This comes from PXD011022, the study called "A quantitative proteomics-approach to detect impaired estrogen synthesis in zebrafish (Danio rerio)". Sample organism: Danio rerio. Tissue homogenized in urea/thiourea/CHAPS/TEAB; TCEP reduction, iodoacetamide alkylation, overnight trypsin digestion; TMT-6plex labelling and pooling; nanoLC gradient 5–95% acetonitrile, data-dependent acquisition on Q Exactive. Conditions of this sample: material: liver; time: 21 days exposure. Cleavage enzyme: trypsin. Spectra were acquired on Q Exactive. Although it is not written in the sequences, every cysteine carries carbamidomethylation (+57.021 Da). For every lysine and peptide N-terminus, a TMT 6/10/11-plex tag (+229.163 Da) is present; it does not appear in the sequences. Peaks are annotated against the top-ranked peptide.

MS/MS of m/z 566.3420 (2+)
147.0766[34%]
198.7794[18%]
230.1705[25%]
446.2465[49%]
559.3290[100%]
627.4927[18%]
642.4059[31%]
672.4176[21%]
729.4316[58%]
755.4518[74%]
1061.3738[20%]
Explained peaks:
| m/z | ion |
|---|---|
| 147.0766 | y1 +Q |
| 446.2465 | b2 +SE |
| 559.3290 | b3 +I |
| 672.4176 | b4 +L |
| 755.4518 | b5-H2O |
| 230.1705 | tag ion |
Putative peptide: SEILTVLQ (98%)
Bonds covered: 4 of 7
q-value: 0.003
Protein match: Microsomal triglyceride transfer protein large subunit (mttp, A0A0R4IVV0)
Residues: 340-347
Termini: one end was not made by the enzyme
Order taken from the database: S1-E2, T5-L7